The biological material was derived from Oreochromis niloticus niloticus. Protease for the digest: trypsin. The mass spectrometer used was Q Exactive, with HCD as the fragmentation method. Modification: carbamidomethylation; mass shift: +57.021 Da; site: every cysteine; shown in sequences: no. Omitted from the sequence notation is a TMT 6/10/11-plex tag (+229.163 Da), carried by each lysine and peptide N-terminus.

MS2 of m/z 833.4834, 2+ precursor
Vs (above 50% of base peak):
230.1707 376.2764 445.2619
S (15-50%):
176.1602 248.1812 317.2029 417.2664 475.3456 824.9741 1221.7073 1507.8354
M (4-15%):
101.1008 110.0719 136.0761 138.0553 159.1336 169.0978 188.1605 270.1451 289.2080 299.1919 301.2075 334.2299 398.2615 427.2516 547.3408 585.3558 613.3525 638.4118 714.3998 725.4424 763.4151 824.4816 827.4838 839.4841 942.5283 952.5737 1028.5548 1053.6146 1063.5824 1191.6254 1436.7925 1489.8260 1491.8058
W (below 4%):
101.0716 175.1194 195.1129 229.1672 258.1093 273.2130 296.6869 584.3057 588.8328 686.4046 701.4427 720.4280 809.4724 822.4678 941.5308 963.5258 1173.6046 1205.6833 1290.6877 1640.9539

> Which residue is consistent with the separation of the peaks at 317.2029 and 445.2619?
Gap 128.0590: glutamine (Q), residue mass 128.0586.

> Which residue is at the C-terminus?
Lysine [K].

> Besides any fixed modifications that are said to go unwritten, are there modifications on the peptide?
Modifications to report: none.

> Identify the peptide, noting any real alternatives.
{"SQPATLNSYVK": 0.99}

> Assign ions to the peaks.
101.0716 (Q immonium); 136.0761 (Y immonium); 169.0978 (int PA); 230.1707 (tag ion); 270.1451 (int PAT); 289.2080 (a(1)); 317.2029 (b(1)); 376.2764 (y(1)); 417.2664 (a(2)); 427.2516 (b(2)-H2O); 445.2619 (b(2)); 475.3456 (y(2)); 584.3057 (int PATLNS); 585.3558 (a(4)); 613.3525 (b(4)); 638.4118 (y(3)); 686.4046 (a(5)); 714.3998 (b(5)); 725.4424 (y(4)); 809.4724 (b(6)-H2O); 824.4816 (p-H2O 2+); 824.9741 (p-NH3 2+); 827.4838 (b(6)); 839.4841 (y(5)); 941.5308 (b(7)); 952.5737 (y(6)); 1028.5548 (b(8)); 1053.6146 (y(7)); 1173.6046 (b(9)-H2O); 1191.6254 (b(9)); 1221.7073 (y(9)); 1290.6877 (b(10))